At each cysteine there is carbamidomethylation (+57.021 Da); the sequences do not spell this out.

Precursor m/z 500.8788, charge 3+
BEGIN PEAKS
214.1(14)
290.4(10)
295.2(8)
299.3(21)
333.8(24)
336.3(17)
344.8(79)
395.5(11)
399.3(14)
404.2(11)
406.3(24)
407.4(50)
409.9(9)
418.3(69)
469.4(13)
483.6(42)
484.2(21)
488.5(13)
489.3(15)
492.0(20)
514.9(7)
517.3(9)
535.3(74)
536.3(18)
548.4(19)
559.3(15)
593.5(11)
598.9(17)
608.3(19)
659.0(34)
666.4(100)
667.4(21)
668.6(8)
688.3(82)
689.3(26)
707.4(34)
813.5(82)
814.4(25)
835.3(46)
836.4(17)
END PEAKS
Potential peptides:
1. HFNCEFMETSAK, 0.99
PTMs: only the fixed ones
Theoretical neutral mass: 1499.6173 Da
Mass error: -1.8 ppm
Bonds covered: 7 of 11
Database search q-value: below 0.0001
Order not fixed by the main ion series: H1-N3, S10-K12
Peak labels: y6++ = 333.8; b5++ = 344.8; b3 = 399.3; y4 = 406.3; y7++ = 407.4; b6++ = 418.3; b7++ = 483.6; y5-H2O = 517.3; y5 = 535.3; y5 isotope = 536.3; b8++ = 548.4; b4 = 559.3; b9++ = 598.9; y6 = 666.4; y6 isotope = 667.4; b11-H2O++ = 668.6; b5 = 688.3; b5 isotope = 689.3; y7 = 813.5; y7 isotope = 814.4; b6 = 835.3; b6 isotope = 836.4

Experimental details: Source organism: Magallana gigas. The sample: material: gill mitochondria; extract: phosphoprotein-enriched mitochondrial proteins. The protein sample was treated with trypsin for digestion. MS2 resolution: low (0.5 m/z tolerance).